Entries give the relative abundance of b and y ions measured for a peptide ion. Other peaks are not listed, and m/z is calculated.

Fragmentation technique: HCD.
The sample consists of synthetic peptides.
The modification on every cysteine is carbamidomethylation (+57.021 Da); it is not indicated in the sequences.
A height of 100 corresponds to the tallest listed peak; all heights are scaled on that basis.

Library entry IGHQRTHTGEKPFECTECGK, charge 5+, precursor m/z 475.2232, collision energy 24
147.113 7 y1
171.113 6 b2
182.586 7 y3²⁺
204.134 14 y2
297.631 4 y5²⁺
311.167 3 b8³⁺
364.165 100 y3
377.647 9 y6²⁺
415.723 19 b7²⁺
493.208 49 y4
540.274 40 b14³⁺
593.618 47 b15³⁺
594.255 35 y5
594.259 35 y15³⁺
627.300 39 b16³⁺
670.315 11 b17³⁺
721.308 7 y12²⁺
754.286 8 y6

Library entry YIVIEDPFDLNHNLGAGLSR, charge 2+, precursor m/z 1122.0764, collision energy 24
175.119 14 y1
277.155 27 b2
376.223 57 b3
489.307 10 b4
560.315 18 y6
618.350 10 b5
673.399 13 y7
733.377 51 b6
755.892 100 y14²⁺
787.442 8 y8
813.405 49 y15²⁺
877.926 27 y16²⁺
924.501 19 y9
934.469 59 y17²⁺
934.963 46 b17²⁺
984.003 51 y18²⁺
1038.544 16 y10
1092.525 14 b9
1151.628 32 y11
1205.609 11 b10
1266.655 10 y12
1510.776 95 y14
1625.803 21 y15
1683.838 8 b14
1754.846 21 y16
1867.930 12 y17

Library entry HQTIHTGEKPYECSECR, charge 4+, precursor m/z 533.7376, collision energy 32
175.119 11 y1
266.125 38 b2
276.116 3 y4²⁺
309.161 72 b5²⁺
335.150 60 y2
356.131 13 y5²⁺
359.685 21 b6²⁺
367.172 27 b3
377.196 7 b10³⁺
388.196 5 b7²⁺
420.652 1 y6²⁺
431.551 8 b11³⁺
452.717 20 b8²⁺
464.192 24 y3
474.565 13 b12³⁺
480.257 64 b4
505.878 2 y12³⁺
516.765 16 b9²⁺
527.909 10 b13³⁺
550.710 29 y8²⁺
551.224 100 y4
551.565 26 y13³⁺
556.919 2 b14³⁺
565.291 4 b10²⁺
599.934 4 b15³⁺
614.758 24 y9²⁺
617.315 14 b5
622.942 4 y15³⁺
646.823 4 b11²⁺
653.277 2 b16³⁺
665.628 9 y16³⁺
679.279 3 y10²⁺
707.790 32 y11²⁺
711.255 97 y5
718.363 2 b6
758.314 73 y12²⁺
775.385 1 b7
791.359 2 b13²⁺
826.843 11 y13²⁺
840.297 50 y6
883.385 2 y14²⁺
904.427 5 b8
1003.361 15 y7
1100.414 62 y8
1228.509 2 y9

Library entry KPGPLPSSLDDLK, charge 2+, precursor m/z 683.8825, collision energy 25
147.113 49 y1
226.155 26 b2
260.197 71 y2
375.224 19 y3
554.288 19 b11²⁺
571.309 5 y11²⁺
619.835 83 y12²⁺
874.452 23 y8
992.541 18 b10
1084.589 7 y10
1107.568 100 b11
1141.610 41 y11
1220.652 38 b12
1238.663 22 y12